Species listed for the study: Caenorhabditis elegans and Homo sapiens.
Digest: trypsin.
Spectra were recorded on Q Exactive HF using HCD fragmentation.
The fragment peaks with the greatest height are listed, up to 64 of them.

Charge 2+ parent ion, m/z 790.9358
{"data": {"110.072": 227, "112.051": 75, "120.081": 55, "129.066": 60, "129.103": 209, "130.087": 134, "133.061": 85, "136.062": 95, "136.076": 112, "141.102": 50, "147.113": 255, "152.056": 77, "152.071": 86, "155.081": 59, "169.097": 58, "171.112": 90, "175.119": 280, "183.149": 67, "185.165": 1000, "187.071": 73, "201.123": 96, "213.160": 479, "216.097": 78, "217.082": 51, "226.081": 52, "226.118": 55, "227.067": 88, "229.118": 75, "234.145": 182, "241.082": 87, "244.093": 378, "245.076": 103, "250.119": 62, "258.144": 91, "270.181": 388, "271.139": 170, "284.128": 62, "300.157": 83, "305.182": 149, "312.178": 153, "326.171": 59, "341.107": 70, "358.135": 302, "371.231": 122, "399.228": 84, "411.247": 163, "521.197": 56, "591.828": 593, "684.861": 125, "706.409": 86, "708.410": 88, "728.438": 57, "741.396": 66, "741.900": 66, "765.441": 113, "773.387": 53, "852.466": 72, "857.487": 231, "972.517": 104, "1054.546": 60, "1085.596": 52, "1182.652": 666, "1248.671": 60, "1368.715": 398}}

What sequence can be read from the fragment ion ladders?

The precursor, m/z 790.9358 with charge state 2+, has neutral mass 1579.857 Da.

From the C-terminus, the y series, with water plus one proton (19.018) as its origin:
y1 147.113: +128.095 = K
y2 234.145: +87.032 = S
y3 305.182: +71.037 = A
y? 728.438: +423.256 = a stretch that the mass alone does not identify
y? 857.487: +129.049 = E
y? 972.517: +115.030 = D
y? 1085.596: +113.079 = L/I
y? 1182.652: +97.056 = P
y? 1368.715: +186.063 = a gap that may be W, or A + D, or E + G (this step gives no order)
From the final y ion to the whole peptide (MH+): 212.15 = a gap that may be L/I + V (this step gives no order)

b ladder, starting at 1.007 for a proton, read from the N-terminus:
b2 213.160: +212.153 = a gap that may be L/I + V (this step gives no order)
b3 270.181: +57.021 = G
b4 399.228: +129.047 = E

Combined: [gap 212.153]GEPLDE[gap 423.256]ASK. These steps give only the mass of each gap. Read L as L or I.

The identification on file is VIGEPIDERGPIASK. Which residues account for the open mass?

212.153 Da is VI, whose residues add up to 212.152.
423.256 Da is RGPI, whose residues add up to 423.259.
Calculated mass 1579.857 Da; observed 1579.857 Da.

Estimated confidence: high, 99%
Fragment ions: {"y1-H2O": 129.103, "y1-NH3": 130.087, "y1": 147.113, "GP internal": 155.081, "IG internal": 171.112, "a2": 185.165, "GE internal": 187.071, "ID-CO internal": 201.123, "b2": 213.160, "DE-CO internal": 217.082, "DE-H2O internal": 227.067, "ID internal": 229.118, "y2": 234.145, "DE internal": 245.076, "b3": 270.181, "IGE internal": 300.157, "y3": 305.182, "PID internal": 326.171, "a4": 371.231, "b4": 399.228, "y11²⁺": 591.828, "y13²⁺": 684.861, "y7": 728.438, "y14²⁺": 741.396, "y14²⁺ M+1": 741.900, "y8": 857.487, "y9": 972.517, "y10": 1085.596, "y11": 1182.652, "y13": 1368.715}